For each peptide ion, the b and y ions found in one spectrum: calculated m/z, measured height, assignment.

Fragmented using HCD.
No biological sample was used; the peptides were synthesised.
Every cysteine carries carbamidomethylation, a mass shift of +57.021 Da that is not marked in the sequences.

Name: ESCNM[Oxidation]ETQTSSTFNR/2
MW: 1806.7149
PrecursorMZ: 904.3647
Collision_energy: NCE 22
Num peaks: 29
175.119 18 y(1)
217.082 1 b(2)
289.162 39 y(2)
377.113 5 b(3)
436.230 44 y(3)
491.155 4 b(4)
537.278 42 y(4)
624.310 65 y(5)
638.191 14 b(5)
659.291 5 y(11)++
711.342 81 y(6)
716.312 13 y(12)++
767.233 15 b(6)
796.327 53 y(13)++
812.390 100 y(7)
839.843 10 y(14)++
868.281 12 b(7)
940.448 57 y(8)
996.340 20 b(8)
1041.496 61 y(9)
1097.387 14 b(9)
1170.539 38 y(10)
1184.419 9 b(10)
1271.451 5 b(11)
1317.574 15 y(11)
1372.499 5 b(12)
1431.617 13 y(12)
1519.568 4 b(13)
1633.610 5 b(14)

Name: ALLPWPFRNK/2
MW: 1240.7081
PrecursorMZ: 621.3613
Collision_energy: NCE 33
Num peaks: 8
147.113 55 y(1)
185.128 48 b(2)
472.759 36 y(7)++
529.301 12 y(8)++
661.378 92 y(5)
847.457 22 y(6)
944.510 100 y(7)
1057.594 12 y(8)

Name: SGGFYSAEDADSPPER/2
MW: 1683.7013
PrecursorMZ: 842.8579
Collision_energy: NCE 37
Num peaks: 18
145.061 8 b(2)
175.119 19 y(1)
202.082 28 b(3)
304.162 1 y(2)
349.151 10 b(4)
401.214 8 y(3)
498.267 45 y(4)
512.214 2 b(5)
585.299 100 y(5)
599.246 1 b(6)
670.283 1 b(7)
700.326 8 y(6)
771.363 26 y(7)
886.390 17 y(8)
1015.433 16 y(9)
1086.470 20 y(10)
1173.502 39 y(11)
1336.565 15 y(12)

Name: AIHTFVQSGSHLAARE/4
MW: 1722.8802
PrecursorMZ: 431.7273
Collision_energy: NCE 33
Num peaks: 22
148.060 8 y(1)
185.128 2 b(2)
188.103 2 y(3)++
309.826 1 y(9)+++
322.187 26 b(3)
348.693 47 y(6)++
375.199 21 y(3)
392.209 13 y(7)++
420.720 25 y(8)++
423.235 32 b(4)
442.735 1 b(8)++
446.236 100 y(4)
464.236 78 y(9)++
526.283 5 b(15)+++
528.265 6 y(10)++
559.320 81 y(5)
570.303 27 b(5)
669.372 14 b(6)
696.379 17 y(6)
783.411 3 y(7)
840.432 11 y(8)
927.464 6 y(9)